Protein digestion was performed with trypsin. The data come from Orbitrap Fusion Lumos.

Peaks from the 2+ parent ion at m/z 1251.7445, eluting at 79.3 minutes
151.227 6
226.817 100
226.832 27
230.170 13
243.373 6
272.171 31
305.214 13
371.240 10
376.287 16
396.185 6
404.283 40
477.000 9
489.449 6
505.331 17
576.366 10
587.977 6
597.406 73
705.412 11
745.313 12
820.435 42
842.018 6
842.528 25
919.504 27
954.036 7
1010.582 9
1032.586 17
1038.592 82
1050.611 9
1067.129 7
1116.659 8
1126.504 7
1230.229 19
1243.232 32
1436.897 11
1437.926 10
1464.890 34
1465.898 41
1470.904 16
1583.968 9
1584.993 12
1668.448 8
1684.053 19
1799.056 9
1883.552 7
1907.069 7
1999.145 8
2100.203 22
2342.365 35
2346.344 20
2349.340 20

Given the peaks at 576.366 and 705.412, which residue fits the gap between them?
The two peaks differ by 129.046; this matches glutamate (E), residue mass 129.043.

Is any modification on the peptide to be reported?
Yes, the peptide is modified: a TMTpro tag on the N-terminus and a TMTpro tag on K8.

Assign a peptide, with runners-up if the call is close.
[TMTpro]-VTAEDVLK[TMTpro]PGTADILVPR
ID confidence: very strong, 99%

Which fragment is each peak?
272.171 y2, 305.214 whole tag, 371.240 y3, 376.287 a1, 404.283 b1, 505.331 b2, 576.366 b3, 597.406 y5, 705.412 b4, 820.435 b5, 842.018 y13^2+, 919.504 b6, 1032.586 b7, 1038.592 y10, 1243.232 precursor-NH3^2+, 1436.897 a8, 1464.890 b8, 1465.898 b8 M+1, 1470.904 y11, 1583.968 y12

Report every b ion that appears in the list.
b1, b2, b3, b4, b5, b6, b7 and b8.

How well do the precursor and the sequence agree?
The computed m/z is 1251.7430; the error is therefore +1.2 ppm.

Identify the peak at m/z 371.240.
At m/z 371.240 the ion is y3, which denotes the last 3 residues (VPR), charge 1+.